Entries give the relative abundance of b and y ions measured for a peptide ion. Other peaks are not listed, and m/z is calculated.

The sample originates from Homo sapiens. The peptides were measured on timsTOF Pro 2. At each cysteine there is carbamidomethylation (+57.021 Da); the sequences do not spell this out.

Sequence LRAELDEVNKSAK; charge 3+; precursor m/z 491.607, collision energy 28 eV
  235.640:16 [b4^2]
  270.192:36 [b2]
  305.182:53 [y3]
  341.230:26 [b3]
  388.219:27 [y7^2]
  433.277:17 [y4]
  470.272:100 [b4]
  547.320:92 [y5]
  583.356:30 [b5]
  602.314:14 [y11^2]
  628.336:22 [b11^2]
  646.388:46 [y6]
  698.383:87 [b6]
  775.431:7 [y7]
  827.426:31 [b7]
  890.458:29 [y8]
  926.494:23 [b8]
  1040.537:15 [b9]

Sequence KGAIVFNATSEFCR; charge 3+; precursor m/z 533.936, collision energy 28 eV
  335.150:54 [y2]
  400.174:13 [y6^2]
  469.313:61 [b5]
  482.218:30 [y3]
  611.261:22 [y4]
  616.382:47 [b6]
  698.293:36 [y5]
  730.425:43 [b7]
  799.340:33 [y6]
  801.462:100 [b8]
  870.377:37 [y7]
  902.509:14 [b9]
  984.420:23 [y8]

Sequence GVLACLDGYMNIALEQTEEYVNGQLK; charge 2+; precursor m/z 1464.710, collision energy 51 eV
  388.255:74 [y3]
  559.320:45 [y5]
  729.360:100 [b7]
  950.494:34 [y8]
  1080.485:18 [b10]
  1180.584:40 [y10]
  1194.528:66 [b11]
  1378.649:68 [b13]

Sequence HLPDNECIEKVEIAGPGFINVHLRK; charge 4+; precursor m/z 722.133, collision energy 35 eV
  251.150:74 [b2]
  303.214:48 [y2]
  353.661:52 [b6^2]
  416.298:9 [y3]
  433.677:12 [b7^2]
  440.280:31 [y7^2]
  513.814:69 [y8^2]
  542.325:43 [y9^2]
  553.357:58 [y4]
  554.740:9 [b9^2]
  590.851:78 [y10^2]
  619.362:100 [y11^2]
  652.425:32 [y5]
  654.880:8 [y12^2]
  668.322:47 [b11^2]
  706.315:29 [b6]
  711.422:24 [y13^2]
  732.843:26 [b12^2]
  766.468:61 [y6]
  775.944:90 [y14^2]
  789.385:17 [b13^2]
  853.414:41 [b15^2]
  866.346:19 [b7]
  879.552:17 [y7]
  889.525:43 [y16^2]
  930.451:17 [b17^2]
  979.430:39 [b8]
  1003.986:39 [b18^2]
  1010.589:31 [y18^2]
  1083.642:9 [y9]
  1108.473:9 [b9]
  1180.695:9 [y10]
  1236.568:35 [b10]
  1237.716:9 [y11]
  1308.754:25 [y12]
  1421.838:9 [y13]
  1464.679:8 [b12]

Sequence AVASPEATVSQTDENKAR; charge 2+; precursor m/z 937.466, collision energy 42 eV
  242.150:62 [b3]
  329.182:46 [b4]
  374.251:31 [y3]
  426.235:55 [b5]
  488.294:63 [y4]
  617.337:28 [y5]
  626.314:52 [b7]
  727.362:63 [b8]
  732.363:39 [y6]
  826.430:14 [b9]
  833.411:48 [y7]
  913.463:54 [b10]
  961.470:15 [y8]
  1048.502:32 [y9]
  1147.570:89 [y10]
  1248.618:37 [y11]
  1257.596:100 [b13]
  1319.655:77 [y12]
  1448.698:15 [y13]
  1545.750:82 [y14]

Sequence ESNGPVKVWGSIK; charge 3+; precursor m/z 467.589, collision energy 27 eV
  404.250:86 [y4]
  507.311:64 [y9^2]
  535.821:27 [y10^2]
  590.330:56 [y5]
  592.843:27 [y11^2]
  636.359:25 [y12^2]
  689.398:100 [y6]
  811.431:14 [b8]
  817.493:55 [y7]
  916.561:54 [y8]

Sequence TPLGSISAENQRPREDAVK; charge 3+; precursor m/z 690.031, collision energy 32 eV
  312.192:36 [b3]
  456.245:20 [b5]
  569.329:20 [b6]
  606.826:24 [y10^2]
  656.361:77 [b7]
  750.382:100 [y13^2]
  814.442:21 [y7]
  850.440:11 [y15^2]
  878.950:44 [y16^2]
  911.956:53 [b17^2]
  935.492:61 [y17^2]
  1499.756:20 [y13]

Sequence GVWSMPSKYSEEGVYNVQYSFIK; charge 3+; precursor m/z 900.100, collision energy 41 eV
  343.176:30 [b3]
  657.361:100 [y5]
  719.819:70 [b13^2]
  785.419:13 [y6]
  884.488:13 [y7]
  977.483:36 [y16^2]
  998.531:99 [y8]
  1161.594:14 [y9]
  1317.684:13 [y11]

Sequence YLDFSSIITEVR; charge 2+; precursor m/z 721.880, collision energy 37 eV
  274.187:47 [y2]
  277.155:22 [b2]
  392.182:58 [b3]
  403.230:22 [y3]
  504.278:100 [y4]
  539.250:22 [b4]
  617.362:65 [y5]
  626.282:51 [b5]
  713.314:30 [b6]
  730.446:70 [y6]
  817.478:86 [y7]
  904.510:88 [y8]
  1051.578:65 [y9]
  1166.605:43 [y10]
  1279.689:14 [y11]

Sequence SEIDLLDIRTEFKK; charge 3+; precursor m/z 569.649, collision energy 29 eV
  217.082:17 [b2]
  422.276:42 [y3]
  445.193:36 [b4]
  461.279:87 [y7^2]
  518.793:18 [y8^2]
  558.277:36 [b5]
  575.335:39 [y9^2]
  631.877:82 [y10^2]
  652.366:8 [y5]
  689.390:100 [y11^2]
  745.932:25 [y12^2]
  810.454:45 [y13^2]
  1036.579:7 [y8]

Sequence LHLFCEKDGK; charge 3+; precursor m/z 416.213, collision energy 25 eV
  204.134:31 [y2]
  251.150:35 [b2]
  319.161:18 [y3]
  364.234:60 [b3]
  368.668:64 [y6^2]
  442.203:27 [y7^2]
  447.256:78 [y4]
  550.763:46 [b9^2]
  567.274:13 [y9^2]
  576.299:100 [y5]
  671.333:51 [b5]
  736.329:64 [y6]
  883.398:29 [y7]
  928.471:54 [b7]
  996.482:29 [y8]

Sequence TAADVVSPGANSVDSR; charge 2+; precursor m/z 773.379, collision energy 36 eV
  359.156:80 [b4]
  377.178:62 [y3]
  458.225:30 [b5]
  557.293:34 [b6]
  563.278:25 [y5]
  644.325:61 [b7]
  677.321:11 [y6]
  748.358:23 [y7]
  805.380:41 [y8]
  902.433:53 [y9]
  989.465:100 [y10]
  1088.533:66 [y11]
  1302.628:56 [y13]

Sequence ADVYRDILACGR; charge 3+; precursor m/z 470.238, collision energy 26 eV
  392.171:59 [y3]
  463.208:48 [y4]
  480.756:86 [y8^2]
  562.287:80 [y9^2]
  576.292:32 [y5]
  605.304:62 [b5]
  611.822:56 [y10^2]
  669.335:68 [y11^2]
  689.376:100 [y6]
  720.331:33 [b6]
  804.403:76 [y7]
  833.415:15 [b7]
  946.499:41 [b8]

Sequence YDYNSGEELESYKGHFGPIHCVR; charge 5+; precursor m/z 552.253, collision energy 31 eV
  279.098:48 [b2]
  342.684:34 [y5^2]
  391.211:42 [y6^2]
  419.721:71 [y7^2]
  434.218:10 [y3]
  493.255:25 [y8^2]
  556.204:10 [b4]
  561.785:42 [y9^2]
  571.277:80 [y4]
  781.414:100 [y6]
  838.435:54 [y7]
  843.912:82 [y14^2]
  964.975:41 [y16^2]
  985.504:10 [y8]
  1122.562:11 [y9]